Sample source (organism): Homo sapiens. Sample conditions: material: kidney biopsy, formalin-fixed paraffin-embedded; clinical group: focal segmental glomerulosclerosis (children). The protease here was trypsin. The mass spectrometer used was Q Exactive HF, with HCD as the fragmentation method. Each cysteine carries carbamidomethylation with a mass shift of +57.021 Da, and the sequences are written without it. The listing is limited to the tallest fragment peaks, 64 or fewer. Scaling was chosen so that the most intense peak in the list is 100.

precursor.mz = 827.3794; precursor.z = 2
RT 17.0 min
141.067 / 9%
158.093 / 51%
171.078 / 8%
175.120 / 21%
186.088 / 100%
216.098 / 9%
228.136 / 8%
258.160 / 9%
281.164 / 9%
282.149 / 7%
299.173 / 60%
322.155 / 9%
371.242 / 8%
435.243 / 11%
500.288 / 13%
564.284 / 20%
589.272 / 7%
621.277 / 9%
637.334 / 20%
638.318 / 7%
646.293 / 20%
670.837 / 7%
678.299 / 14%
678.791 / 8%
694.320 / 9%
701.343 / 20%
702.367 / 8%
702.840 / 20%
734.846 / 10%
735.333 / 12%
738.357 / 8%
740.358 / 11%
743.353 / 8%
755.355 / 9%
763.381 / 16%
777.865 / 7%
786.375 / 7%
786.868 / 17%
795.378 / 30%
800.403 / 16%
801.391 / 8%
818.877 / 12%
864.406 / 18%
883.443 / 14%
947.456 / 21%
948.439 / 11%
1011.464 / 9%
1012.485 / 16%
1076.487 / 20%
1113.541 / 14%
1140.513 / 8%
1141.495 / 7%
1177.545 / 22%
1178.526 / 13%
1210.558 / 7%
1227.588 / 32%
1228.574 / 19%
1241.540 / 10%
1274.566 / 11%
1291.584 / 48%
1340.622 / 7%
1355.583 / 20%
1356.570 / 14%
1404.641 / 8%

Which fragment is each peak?
175.120 y1 +R; 322.155 y2 +M(ox); 435.243 y3 +I; 564.284 y4 +E; 701.343 y5 +H; 864.406 y6 +Y; 1241.540 y9 +TEM(ox); 621.277 y9++; 1355.583 y10 +N; 678.299 y10++; 734.846 y11++ +I; 186.088 b2 +NA; 299.173 b3 +I; 258.160 y2-CH4SO; 371.242 y3-CH4SO; 500.288 y4-CH4SO; 1076.487 y8-CH4SO; 1177.545 y9-CH4SO; 589.272 y9-CH4SO++; 1291.584 y10-CH4SO; 646.293 y10-CH4SO++; 702.840 y11-CH4SO++; 281.164 b3-H2O; 282.149 b3-NH3; 158.093 a2; 795.378 parent-CH4SO++

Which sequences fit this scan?
NAINTEM(ox)YHEIM(ox)R - almost certain

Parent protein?
Enoyl-CoA delta isomerase 2 (ECI2, O75521), residues 162 to 174.

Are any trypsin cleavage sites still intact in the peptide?
Missed sites: 0.

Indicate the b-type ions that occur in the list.
b2 and b3.